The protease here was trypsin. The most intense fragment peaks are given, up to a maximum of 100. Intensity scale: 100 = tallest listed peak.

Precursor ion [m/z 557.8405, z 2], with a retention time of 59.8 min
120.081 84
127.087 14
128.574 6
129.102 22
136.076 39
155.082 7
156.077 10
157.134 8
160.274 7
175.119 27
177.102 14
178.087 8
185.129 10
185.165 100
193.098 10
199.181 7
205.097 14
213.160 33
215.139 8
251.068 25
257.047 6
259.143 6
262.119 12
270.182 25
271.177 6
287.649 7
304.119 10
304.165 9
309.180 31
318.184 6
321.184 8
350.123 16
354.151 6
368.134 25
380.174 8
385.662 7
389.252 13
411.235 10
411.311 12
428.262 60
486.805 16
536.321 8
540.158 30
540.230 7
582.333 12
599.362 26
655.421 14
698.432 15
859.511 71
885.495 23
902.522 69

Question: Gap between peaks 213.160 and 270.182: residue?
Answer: The interval measures 57.022 and matches glycine (G), residue mass 57.021.

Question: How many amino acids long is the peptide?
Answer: It contains 10 residues.

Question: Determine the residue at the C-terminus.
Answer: Arginine, R.

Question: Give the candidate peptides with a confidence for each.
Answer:
#1 VLGFVK[+43.0058]PGVR - 0.90

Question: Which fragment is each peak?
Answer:
mz,ion
175.119,y1
428.262,y4
599.362,y5
698.432,y6
902.522,y8
213.160,b2
270.182,b3
411.235,y4-17
582.333,y5-17
885.495,y8-17
185.165,a2
127.087,int(PG-28)
155.082,int(PG)
177.102,int(GF-28)
205.097,int(GF)
271.177,int(VK[+43.0058])
304.165,int(GFV)
318.184,int(LGF)
120.081,imm(F)

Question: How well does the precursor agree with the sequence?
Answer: The computed m/z is 557.8402; the error is therefore +0.5 ppm.

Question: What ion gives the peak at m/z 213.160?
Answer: Identity of m/z 213.160: b2 - the first 2 residues (VL), charge 1+.

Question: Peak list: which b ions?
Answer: b2 and b3.